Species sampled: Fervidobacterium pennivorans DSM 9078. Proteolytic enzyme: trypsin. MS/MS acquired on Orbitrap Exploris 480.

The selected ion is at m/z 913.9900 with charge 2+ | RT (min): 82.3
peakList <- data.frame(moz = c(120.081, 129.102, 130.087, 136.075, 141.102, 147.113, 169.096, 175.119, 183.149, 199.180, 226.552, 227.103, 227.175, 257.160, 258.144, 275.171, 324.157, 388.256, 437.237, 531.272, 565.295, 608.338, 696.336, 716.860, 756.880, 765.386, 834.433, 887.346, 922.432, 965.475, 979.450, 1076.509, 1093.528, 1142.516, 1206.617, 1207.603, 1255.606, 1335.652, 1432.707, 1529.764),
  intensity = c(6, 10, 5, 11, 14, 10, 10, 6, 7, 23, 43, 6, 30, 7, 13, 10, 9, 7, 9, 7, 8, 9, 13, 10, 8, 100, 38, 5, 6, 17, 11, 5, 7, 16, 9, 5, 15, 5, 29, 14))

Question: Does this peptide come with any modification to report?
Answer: Negative.

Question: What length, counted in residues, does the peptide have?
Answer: 16 residues.

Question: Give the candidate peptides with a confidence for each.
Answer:
1. LIAPPELQMPEGYIQK (prob. 99%)

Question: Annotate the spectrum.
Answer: {"y13++": 765.386, "y7": 834.433, "b2": 227.175, "y12": 1432.707, "a2": 199.180, "y8": 965.475, "int(AP-CO)": 141.102, "y13": 1529.764, "y2-NH3": 258.144, "int(PPELQM)": 696.336, "imm Y": 136.075, "y1": 147.113, "y2": 275.171, "int(AP)": 169.096, "y12++": 716.860, "y1-H2O": 129.102, "int(PPEL)": 437.237, "y5": 608.338, "y10": 1206.617, "int(PPE)": 324.157, "int(PPELQ)": 565.295, "y2-H2O": 257.160, "y9": 1093.528, "y3": 388.256, "int(PE)": 227.103, "y9-NH3": 1076.509, "y1-NH3": 130.087, "y11": 1335.652}

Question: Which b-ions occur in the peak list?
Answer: b2.

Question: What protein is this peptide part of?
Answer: Aspartate carbamoyltransferase (Ferpe_0278, H9UA76), residues 204 to 219.

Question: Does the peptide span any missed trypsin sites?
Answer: It has none.

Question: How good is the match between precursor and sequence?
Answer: Expected m/z 913.9897; deviation +0.3 ppm.